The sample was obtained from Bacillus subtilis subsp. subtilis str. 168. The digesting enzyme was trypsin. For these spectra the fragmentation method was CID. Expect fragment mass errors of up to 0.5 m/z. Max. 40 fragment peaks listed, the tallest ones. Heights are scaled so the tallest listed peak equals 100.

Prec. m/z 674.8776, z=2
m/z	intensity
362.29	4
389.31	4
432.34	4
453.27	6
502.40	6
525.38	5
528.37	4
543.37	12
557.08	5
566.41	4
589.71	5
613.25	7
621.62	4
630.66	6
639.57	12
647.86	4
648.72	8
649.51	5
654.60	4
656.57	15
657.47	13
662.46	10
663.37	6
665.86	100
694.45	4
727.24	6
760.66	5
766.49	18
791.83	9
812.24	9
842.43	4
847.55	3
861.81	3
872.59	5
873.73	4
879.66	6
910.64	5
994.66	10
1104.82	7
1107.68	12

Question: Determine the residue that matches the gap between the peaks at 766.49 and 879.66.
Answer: Observed 113.17, residue mass 113.08, matched to leucine or isoleucine (L/I).

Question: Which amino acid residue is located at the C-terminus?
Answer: Lysine, symbol K.

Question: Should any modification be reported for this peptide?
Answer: No, there is none to report.

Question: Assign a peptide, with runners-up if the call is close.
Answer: QIIDLTYIQNK - confident, 99%

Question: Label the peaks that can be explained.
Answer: 389.31 (y(3)); 453.27 (b(4)-NH3); 502.40 (y(4)); 566.41 (b(5)-NH3); 656.57 (a(6)); 665.86 (parent-H2O 2+); 766.49 (y(6)); 847.55 (b(7)); 879.66 (y(7)); 994.66 (y(8)); 1107.68 (y(9))

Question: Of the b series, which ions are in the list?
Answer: b7.

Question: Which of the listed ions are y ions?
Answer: y3, y4, y6, y7, y8 and y9.

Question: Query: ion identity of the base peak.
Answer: The ion at m/z 665.86 is parent-H2O 2+, corresponding to the whole peptide after loss of water.